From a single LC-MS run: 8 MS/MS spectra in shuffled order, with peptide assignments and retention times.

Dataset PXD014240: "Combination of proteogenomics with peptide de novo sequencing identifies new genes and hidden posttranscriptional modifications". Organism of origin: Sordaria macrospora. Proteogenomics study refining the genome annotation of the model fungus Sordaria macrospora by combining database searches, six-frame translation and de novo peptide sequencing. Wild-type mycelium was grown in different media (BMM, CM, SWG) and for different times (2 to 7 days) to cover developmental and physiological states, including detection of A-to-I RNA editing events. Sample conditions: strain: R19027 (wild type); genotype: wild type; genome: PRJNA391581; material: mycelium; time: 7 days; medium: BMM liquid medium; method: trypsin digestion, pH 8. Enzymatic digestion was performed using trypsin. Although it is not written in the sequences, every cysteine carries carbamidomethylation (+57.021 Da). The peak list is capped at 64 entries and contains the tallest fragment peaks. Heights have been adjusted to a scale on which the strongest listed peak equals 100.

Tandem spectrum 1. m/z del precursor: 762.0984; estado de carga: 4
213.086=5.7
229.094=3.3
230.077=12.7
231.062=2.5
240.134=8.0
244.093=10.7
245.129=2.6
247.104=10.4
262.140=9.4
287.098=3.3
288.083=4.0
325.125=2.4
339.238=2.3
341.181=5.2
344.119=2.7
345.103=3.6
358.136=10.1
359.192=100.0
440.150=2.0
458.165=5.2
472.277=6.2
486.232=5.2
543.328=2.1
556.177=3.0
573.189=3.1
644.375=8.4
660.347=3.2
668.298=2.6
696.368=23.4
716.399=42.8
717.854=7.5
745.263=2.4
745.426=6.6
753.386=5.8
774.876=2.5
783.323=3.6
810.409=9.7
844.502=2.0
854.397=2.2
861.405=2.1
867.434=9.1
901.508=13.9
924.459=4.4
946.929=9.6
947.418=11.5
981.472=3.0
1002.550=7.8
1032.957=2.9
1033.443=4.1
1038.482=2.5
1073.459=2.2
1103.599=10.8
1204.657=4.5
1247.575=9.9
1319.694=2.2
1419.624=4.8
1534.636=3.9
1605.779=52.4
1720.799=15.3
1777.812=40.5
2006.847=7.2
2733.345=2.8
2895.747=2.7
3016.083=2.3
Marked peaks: y2 +DK at 262.140, y3 +P at 359.192, y4 +I at 472.277, y6 +PF at 716.399, y7 +K at 844.502, y8 +G at 901.508, y9 +T at 1002.550, y10 +T at 1103.599, y11 +T at 1204.657, y12 +D at 1319.694, y12 2+ at 660.347, y13 2+ +D at 717.854, y14 2+ +N at 774.876, y15 +G at 1605.779, y16 +D at 1720.799, y17 +G at 1777.812, y18 2+ +D at 946.929, y20 2+ +GD at 1032.957, b3 +GGD at 230.077, b4 +Q at 358.136, b5 +K at 486.232, b7 +PI at 696.368, b8 +G at 753.386, b9 +G at 810.409, b10 +G at 867.434, b11 +G at 924.459, b12 +G at 981.472, b13 +G at 1038.482, y3-H2O at 341.181, int(PD) at 213.086, int(GGGG) at 229.094, int(DD) at 231.062, int(DQ) at 244.093, int(PF) at 245.129, int(DGN) at 287.098, int(GDD) at 288.083, int(KPI) at 339.238, int(GDGN) at 344.119, int(NDD) at 345.103
Sequence: GGDQKPIGGGGGGDDGDGNDDTTTGKPFIPDK
Confidence in the match: 99%
Could also be: none found
Elution time: 30.3 minutes

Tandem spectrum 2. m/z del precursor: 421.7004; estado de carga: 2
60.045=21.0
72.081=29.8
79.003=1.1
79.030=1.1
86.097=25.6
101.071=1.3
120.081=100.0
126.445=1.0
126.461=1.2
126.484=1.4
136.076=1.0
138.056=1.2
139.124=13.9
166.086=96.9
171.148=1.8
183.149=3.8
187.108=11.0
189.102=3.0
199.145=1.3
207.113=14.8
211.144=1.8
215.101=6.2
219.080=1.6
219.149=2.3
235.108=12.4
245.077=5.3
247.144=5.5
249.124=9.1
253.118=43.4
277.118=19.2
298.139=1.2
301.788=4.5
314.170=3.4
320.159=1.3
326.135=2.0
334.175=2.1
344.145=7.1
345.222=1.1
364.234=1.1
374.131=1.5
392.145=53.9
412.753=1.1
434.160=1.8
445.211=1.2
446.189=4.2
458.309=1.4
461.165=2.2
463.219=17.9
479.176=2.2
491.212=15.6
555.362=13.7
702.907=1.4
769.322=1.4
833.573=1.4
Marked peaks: y1 +F at 166.086, y2 +S at 253.118, b2 +FE at 277.118, b3 +D at 392.145, b4 +V at 491.212, y2-H2O at 235.108, y3-H2O at 334.175, b3-H2O at 374.131, a2 at 249.124, a4 at 463.219, int(VV-CO) at 171.148, int(VS) at 187.108, int(VV) at 199.145, int(DV) at 215.101, int(ED) at 245.077, int(DVV) at 314.170, int(EDV-H2O) at 326.135, int(EDV) at 344.145, imm(S) at 60.045, imm(V) at 72.081, imm(F) at 120.081
Sequence: FEDVVSF
Confidence in the match: 95%
Could also be: none found
Elution time: 67.7 minutes

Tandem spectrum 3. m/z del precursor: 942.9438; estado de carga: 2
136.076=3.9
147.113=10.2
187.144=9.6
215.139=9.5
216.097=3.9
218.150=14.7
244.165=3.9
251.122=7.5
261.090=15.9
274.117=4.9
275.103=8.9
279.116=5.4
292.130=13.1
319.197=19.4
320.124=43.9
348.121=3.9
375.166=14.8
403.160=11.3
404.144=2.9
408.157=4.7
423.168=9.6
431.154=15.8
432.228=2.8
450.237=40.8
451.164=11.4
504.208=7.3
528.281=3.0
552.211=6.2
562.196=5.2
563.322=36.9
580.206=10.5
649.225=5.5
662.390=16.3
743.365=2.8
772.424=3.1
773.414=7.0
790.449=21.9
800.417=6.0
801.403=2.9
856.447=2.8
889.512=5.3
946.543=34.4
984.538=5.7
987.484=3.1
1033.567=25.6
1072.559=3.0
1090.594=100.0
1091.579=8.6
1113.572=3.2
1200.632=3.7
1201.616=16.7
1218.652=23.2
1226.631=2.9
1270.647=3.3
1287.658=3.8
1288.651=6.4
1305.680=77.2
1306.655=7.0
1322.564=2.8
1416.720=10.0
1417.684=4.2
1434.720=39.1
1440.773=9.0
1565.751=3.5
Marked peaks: y1 +K at 147.113, y2 +A at 218.150, y3 +T at 319.197, y4 +M at 450.237, y5 +I at 563.322, y6 +V at 662.390, y7 +Q at 790.449, y8 +V at 889.512, y9 +G at 946.543, y10 +S at 1033.567, y11 +G at 1090.594, y12 +Q at 1218.652, y13 +S at 1305.680, y14 +E at 1434.720, y15 +M at 1565.751, b3 +N(+0.98)GF at 320.124, b4 +M at 451.164, b5 +E at 580.206, b13 at 1322.564, y4-H2O at 432.228, y7-NH3 at 773.414, y12-H2O at 1200.632, y12-NH3 at 1201.616, y13-NH3 at 1288.651, y14-H2O at 1416.720, y14-NH3 at 1417.684, b5-H2O at 562.196, b6-H2O at 649.225, a3 at 292.130, a4 at 423.168, a5 at 552.211, int(SQ) at 216.097, int(FM-CO) at 251.122, int(ME) at 261.090, int(FM) at 279.116, int(MES) at 348.121, int(FME) at 408.157
Sequence: N(+0.98)GFMESQGSGVQVIMTAK
Confidence in the match: 98%
Could also be: none found
Elution time: 70.9 minutes

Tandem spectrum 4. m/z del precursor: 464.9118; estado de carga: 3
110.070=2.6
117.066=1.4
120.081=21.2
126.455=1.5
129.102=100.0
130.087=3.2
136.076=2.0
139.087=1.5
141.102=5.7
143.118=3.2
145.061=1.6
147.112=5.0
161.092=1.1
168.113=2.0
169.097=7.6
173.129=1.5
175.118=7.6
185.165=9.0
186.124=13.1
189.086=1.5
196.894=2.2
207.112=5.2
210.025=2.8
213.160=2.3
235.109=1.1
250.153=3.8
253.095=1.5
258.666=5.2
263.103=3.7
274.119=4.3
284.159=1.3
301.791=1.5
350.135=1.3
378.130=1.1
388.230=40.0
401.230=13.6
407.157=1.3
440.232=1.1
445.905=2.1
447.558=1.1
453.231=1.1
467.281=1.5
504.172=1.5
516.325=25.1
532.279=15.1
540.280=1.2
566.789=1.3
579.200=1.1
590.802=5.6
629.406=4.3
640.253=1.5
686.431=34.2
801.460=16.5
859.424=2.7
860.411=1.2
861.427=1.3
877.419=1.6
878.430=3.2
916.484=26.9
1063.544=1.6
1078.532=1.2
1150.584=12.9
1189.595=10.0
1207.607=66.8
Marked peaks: y1 +R at 175.118, y4 +GGV at 388.230, y5 +K at 516.325, y5 2+ at 258.666, y6 +L at 629.406, y7 +G at 686.431, y8 +N(+0.98) at 801.460, y8 2+ at 401.230, y9 +D at 916.484, y10 +F at 1063.544, y10 2+ at 532.279, y11 +S at 1150.584, y12 +G at 1207.607, y13 3+ +K at 445.905, b2 +GK at 186.124, y5-NH3 2+ at 250.153, y11-H2O 2+ at 566.789, y12-H2O at 1189.595, b2-H2O at 168.113, b2-NH3 at 169.097, int(GS-CO) at 117.066, int(GS) at 145.061, int(SF-CO) at 207.112, int(SF) at 235.109, int(FD) at 263.103, int(SFD) at 350.135, int(FDN(+0.98)) at 378.130, int(GSFD) at 407.157, imm(F) at 120.081
Sequence: GKGSFDN(+0.98)GLKGGVR
Confidence in the match: 99%
Could also be: none found
Elution time: 10.5 minutes

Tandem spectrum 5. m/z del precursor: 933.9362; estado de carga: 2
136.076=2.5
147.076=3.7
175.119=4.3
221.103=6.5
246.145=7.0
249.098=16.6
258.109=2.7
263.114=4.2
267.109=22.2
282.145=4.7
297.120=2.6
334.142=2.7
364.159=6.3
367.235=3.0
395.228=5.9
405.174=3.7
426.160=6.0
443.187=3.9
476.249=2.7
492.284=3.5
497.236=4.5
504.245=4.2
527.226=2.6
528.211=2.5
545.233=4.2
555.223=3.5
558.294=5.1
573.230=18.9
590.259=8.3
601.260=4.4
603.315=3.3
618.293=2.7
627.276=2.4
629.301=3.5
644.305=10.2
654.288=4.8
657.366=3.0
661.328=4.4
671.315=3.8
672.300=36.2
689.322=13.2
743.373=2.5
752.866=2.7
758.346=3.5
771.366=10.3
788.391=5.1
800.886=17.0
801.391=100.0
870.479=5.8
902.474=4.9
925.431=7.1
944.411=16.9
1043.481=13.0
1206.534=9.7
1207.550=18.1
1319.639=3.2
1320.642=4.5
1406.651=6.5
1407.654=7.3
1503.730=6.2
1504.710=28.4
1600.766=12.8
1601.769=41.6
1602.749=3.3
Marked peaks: y1 +R at 175.119, y4 +YQY at 629.301, y5 +E at 758.346, y7 +GE at 944.411, y8 +V at 1043.481, y9 +Y at 1206.534, y10 +I at 1319.639, y11 +S at 1406.651, y12 +P at 1503.730, y13 +P at 1600.766, y13 2+ at 800.886, b2 +EH at 267.109, b3 +P at 364.159, b6 +PSI at 661.328, b2-H2O at 249.098, precursor-NH3 2+ at 925.431, int(PPS) at 282.145, int(PPSI) at 395.228, int(PPSIY) at 558.294, imm(Y) at 136.076, y10 M+1 at 1320.642, y11 M+1 at 1407.654
Sequence: EHPPSIYVGEEYQYR
Confidence in the match: 99%
Could also be: none found
Elution time: 40.9 minutes

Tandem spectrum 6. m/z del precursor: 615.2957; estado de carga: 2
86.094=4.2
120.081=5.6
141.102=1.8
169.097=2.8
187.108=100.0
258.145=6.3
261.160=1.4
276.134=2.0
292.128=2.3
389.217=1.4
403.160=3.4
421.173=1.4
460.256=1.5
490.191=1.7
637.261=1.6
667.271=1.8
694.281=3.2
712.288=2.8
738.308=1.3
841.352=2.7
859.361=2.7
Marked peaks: y2 +PA at 187.108, y3 +A at 258.145, b3 +FGS at 292.128, b4 +E at 421.173, b7 +YGA at 712.288, b8 +F at 859.361, y2-H2O at 169.097, b4-H2O at 403.160, b7-H2O at 694.281, b8-H2O at 841.352, int(FL) at 261.160, int(GAF) at 276.134, int(GAFL) at 389.217, imm(L/I) at 86.094, imm(F) at 120.081
Sequence: FGSEYGAFLAPA
Confidence in the match: 99%
Could also be: none found
Elution time: 76.8 minutes

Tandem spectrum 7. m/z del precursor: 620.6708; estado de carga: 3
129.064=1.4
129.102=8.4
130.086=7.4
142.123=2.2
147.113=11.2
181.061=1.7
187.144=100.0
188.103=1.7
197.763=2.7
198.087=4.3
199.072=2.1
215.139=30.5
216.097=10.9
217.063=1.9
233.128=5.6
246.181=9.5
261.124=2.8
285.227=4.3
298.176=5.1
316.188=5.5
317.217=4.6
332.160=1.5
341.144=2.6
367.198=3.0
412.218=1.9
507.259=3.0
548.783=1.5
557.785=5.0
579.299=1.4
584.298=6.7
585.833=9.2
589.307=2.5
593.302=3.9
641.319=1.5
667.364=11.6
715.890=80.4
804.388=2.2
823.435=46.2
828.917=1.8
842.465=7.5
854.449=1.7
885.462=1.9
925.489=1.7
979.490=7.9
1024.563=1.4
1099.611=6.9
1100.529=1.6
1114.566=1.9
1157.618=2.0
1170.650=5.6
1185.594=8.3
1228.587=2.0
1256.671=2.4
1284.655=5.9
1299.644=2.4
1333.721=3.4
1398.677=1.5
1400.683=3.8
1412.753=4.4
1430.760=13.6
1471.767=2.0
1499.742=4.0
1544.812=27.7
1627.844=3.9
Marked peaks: y1 +K at 147.113, y2 +V at 246.181, y3 +A at 317.217, y8 at 842.465, y10 +TR at 1099.611, y11 +A at 1170.650, y11 2+ at 585.833, y12 +Y at 1333.721, y12 2+ at 667.364, y13 +P at 1430.760, y13 2+ at 715.890, y14 +N at 1544.812, y15 2+ +T at 823.435, b2 +TL at 215.139, b3 +T at 316.188, y1-H2O at 129.102, y1-NH3 at 130.086, y13-H2O at 1412.753, y15-H2O at 1627.844, b3-H2O at 298.176, b4-H2O at 412.218, a2 at 187.144, int(TN-CO) at 188.103, int(TN-H2O) at 198.087, int(TN) at 216.097, int(PY-CO) at 233.128, int(PY) at 261.124, int(PYA) at 332.160, int(PYATR) at 589.307
Sequence: TLTNPYATRPAQQTAVK
Confidence in the match: 99%
Could also be: none found
Elution time: 23.5 minutes

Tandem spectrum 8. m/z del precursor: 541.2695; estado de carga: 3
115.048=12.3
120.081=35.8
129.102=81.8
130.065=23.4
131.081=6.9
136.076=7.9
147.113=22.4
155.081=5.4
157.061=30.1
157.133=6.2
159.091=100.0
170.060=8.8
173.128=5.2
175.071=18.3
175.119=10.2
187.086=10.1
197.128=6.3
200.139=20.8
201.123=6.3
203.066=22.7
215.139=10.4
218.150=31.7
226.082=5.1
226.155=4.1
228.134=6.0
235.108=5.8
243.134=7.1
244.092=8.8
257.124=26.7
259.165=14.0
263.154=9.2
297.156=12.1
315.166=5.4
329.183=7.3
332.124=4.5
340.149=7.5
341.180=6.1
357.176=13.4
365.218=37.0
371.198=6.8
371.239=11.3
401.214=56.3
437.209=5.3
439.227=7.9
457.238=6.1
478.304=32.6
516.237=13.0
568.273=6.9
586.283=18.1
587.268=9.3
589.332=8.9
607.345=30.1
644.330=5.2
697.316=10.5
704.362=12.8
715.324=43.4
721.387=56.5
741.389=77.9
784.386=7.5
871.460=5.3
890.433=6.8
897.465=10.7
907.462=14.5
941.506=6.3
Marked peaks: y1 +K at 147.113, y2 +A at 218.150, y3 +F at 365.218, y4 +L at 478.304, y5 +Q(+0.98) at 607.345, y6 +N at 721.387, y7 +W at 907.462, b5 at 457.238, b6 +E at 586.283, b7 +E at 715.324, y1-H2O at 129.102, y2-H2O at 200.139, y2-NH3 at 201.123, y6-NH3 at 704.362, y7-NH3 at 890.433, b5-H2O at 439.227, b6-H2O at 568.273, b7-H2O at 697.316, int(Q(+0.98)L-CO) at 215.139, int(Q(+0.98)L) at 243.134, int(NQ(+0.98)) at 244.092, int(AKE) at 329.183, int(NQ(+0.98)L) at 357.176, imm(F) at 120.081, imm(W) at 159.091
Sequence: GAAKEEEWNQ(+0.98)LFAK
Confidence in the match: 95%
Could also be: none found
Elution time: 44.9 minutes